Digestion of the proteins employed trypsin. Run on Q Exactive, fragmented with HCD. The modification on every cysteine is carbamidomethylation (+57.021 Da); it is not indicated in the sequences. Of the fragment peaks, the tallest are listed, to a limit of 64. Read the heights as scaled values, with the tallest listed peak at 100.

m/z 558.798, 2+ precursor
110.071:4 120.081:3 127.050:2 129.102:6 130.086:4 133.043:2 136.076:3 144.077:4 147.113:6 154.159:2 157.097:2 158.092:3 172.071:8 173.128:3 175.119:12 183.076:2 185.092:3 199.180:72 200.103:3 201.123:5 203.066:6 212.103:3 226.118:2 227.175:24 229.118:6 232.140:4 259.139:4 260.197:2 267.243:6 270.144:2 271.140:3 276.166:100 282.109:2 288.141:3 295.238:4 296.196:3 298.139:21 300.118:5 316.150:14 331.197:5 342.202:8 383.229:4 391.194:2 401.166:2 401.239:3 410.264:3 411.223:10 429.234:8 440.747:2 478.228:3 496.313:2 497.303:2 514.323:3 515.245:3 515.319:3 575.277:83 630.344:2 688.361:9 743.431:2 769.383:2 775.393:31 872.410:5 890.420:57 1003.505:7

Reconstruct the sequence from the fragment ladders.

Precursor m/z = 558.798, charge = 2+, neutral mass = 1115.581 Da.

y ladder (C-terminus first), start = water + proton (19.018):
y1 175.119: +156.101 = R
y2 276.166: +101.047 = T
y3 391.194: +115.028 = D
y4 478.228: +87.034 = S
y5 575.277: +97.049 = P
y6 688.361: +113.084 = L/I
y7 775.393: +87.032 = S
y8 890.420: +115.027 = D
y9 1003.505: +113.085 = L/I
Spacing between the final y ion and MH+: 113.08 = L/I

b-ion ladder, read starting at the N-terminus, from a single proton (1.007):
b2 227.175: +226.168 = a gap consistent with L/I + L/I
b3 342.202: +115.027 = D
b4 429.234: +87.032 = S

The assignment is LLDSLPSDTR, and calculation gives its mass as 1115.582 Da. The mass differences alone cannot distinguish L from I.

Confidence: high, 99%
Fragment matches:
157.097 → int. PS-CO
158.092 → y1-NH3
173.128 → int. SL-CO
175.119 → y1
185.092 → int. PS
199.180 → a2
201.123 → int. SL
203.066 → int. DS
227.175 → b2
229.118 → int. LD
259.139 → y2-NH3
276.166 → y2
282.109 → int. PSD-H2O
288.141 → y5 2+
298.139 → int. LDS-H2O
300.118 → int. PSD
316.150 → int. LDS
342.202 → b3
391.194 → y3
401.166 → int. PSDT
401.239 → a4
411.223 → b4-H2O
429.234 → b4
478.228 → y4
575.277 → y5
688.361 → y6
775.393 → y7
872.410 → y8-H2O
890.420 → y8
1003.505 → y9
Probable second peptide in the scan: NGVAQEPVHLDSPAIK, charge 3, m/z 558.96; its peaks: y1 147.113, b2 172.071, y2 260.197, b3 271.140, y5 515.319, y6 630.344, y7 743.431